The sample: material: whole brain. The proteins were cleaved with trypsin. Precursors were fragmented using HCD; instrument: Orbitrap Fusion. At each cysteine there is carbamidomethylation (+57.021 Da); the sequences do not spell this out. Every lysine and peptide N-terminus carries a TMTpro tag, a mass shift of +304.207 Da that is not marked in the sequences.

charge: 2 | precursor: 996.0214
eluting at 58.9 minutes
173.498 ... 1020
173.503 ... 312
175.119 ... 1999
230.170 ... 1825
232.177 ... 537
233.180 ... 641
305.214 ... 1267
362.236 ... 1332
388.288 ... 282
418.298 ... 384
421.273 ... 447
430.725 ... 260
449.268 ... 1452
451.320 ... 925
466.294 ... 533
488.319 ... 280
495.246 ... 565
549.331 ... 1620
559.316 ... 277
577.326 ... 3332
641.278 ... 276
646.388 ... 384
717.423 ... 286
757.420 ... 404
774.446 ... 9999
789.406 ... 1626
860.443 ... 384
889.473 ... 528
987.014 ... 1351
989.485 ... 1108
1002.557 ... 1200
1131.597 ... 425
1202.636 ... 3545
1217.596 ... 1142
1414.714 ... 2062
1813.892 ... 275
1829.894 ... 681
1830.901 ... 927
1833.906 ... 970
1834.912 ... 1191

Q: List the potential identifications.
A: GSQPDAELDGAGTSLLR
Confidence in the match: 99%

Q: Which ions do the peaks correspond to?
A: y8 at 774.446, y12 at 1202.636, b3 at 577.326, y14 at 1414.714, y1 at 175.119, b5 at 789.406, a3 at 549.331, b2 at 449.268, p-H2O²⁺ at 987.014, b1 at 362.236, whole tag at 305.214, y10 at 1002.557, b9 at 1217.596, b7 at 989.485, y9 at 889.473, a2 at 421.273, y11 at 1131.597, y8-NH3 at 757.420, b6 at 860.443, y6 at 646.388, y7 at 717.423, y4 at 488.319, b3-H2O at 559.316, int. PDAELD at 641.278

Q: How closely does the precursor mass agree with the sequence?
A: Theory gives m/z 996.0219; the error is then -0.5 ppm.

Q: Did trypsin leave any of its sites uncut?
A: Missed cleavages: none.

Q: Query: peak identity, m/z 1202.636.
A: The ion y12 accounts for m/z 1202.636: the last 12 residues (AELDGAGTSLLR), charge 1+.